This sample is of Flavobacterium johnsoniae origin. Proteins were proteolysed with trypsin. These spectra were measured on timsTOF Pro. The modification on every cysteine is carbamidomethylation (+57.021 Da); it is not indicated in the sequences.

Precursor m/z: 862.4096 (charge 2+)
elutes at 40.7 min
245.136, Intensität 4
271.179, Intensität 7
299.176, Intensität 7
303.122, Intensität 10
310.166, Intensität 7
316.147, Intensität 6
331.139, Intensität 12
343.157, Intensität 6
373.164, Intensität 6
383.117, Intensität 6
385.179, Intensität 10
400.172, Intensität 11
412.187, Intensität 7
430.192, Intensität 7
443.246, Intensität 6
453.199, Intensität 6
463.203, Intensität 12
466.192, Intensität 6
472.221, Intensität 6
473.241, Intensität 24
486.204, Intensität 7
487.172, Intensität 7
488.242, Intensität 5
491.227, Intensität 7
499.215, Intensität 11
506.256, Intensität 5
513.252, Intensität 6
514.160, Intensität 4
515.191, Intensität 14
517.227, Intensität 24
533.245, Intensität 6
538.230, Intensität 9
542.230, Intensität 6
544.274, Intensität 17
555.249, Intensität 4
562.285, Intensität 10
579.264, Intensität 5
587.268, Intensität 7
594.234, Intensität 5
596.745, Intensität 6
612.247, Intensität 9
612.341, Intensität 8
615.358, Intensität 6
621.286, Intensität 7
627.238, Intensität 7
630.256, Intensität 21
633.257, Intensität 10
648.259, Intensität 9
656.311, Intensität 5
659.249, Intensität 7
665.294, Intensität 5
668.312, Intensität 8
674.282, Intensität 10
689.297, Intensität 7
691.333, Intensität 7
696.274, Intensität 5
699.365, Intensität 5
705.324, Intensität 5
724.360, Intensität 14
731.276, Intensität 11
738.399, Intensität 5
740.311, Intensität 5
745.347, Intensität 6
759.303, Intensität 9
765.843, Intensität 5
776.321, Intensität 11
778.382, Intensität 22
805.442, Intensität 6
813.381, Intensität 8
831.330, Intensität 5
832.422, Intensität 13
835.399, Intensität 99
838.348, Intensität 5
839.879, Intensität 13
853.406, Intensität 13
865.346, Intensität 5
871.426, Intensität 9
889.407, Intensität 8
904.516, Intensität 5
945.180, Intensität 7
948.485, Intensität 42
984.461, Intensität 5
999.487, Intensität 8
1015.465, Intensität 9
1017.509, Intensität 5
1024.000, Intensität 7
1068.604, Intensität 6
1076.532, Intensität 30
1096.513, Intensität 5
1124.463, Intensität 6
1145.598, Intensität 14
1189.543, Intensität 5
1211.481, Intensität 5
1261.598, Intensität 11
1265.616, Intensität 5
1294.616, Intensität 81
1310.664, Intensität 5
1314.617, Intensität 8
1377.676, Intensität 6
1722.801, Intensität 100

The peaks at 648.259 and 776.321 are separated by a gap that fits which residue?
Subtraction gives 128.062, which matches the residue mass of glutamine (Q) (128.059).

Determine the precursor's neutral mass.
1722.805 Da. Working: subtract the proton mass 1.00728 from the m/z, then multiply by 2.

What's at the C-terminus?
Lysine (K)

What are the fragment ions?
473.241: y3 +YYK
544.274: y4 +A
691.333: y5 +F
778.382: y6 +S
835.399: y7 +G
948.485: y8 +I
1076.532: y9 +Q
1294.616: y11 +SM
430.192: b5
517.227: b6 +S
648.259: b7 +M
776.321: b8 +Q
889.407: b9 +I
412.187: b5-H2O
499.215: b6-H2O
630.256: b7-H2O
759.303: b8-NH3
1015.465: b11-H2O
853.406: precursor-H2O++
316.147: internal-EVS

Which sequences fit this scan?
SGGEVSMQIGSFAYYK [99%]

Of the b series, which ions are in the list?
b5, b6, b7, b8 and b9.

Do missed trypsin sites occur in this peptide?
There are none.

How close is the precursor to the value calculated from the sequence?
Calc. m/z 862.4034, error +7.1 ppm.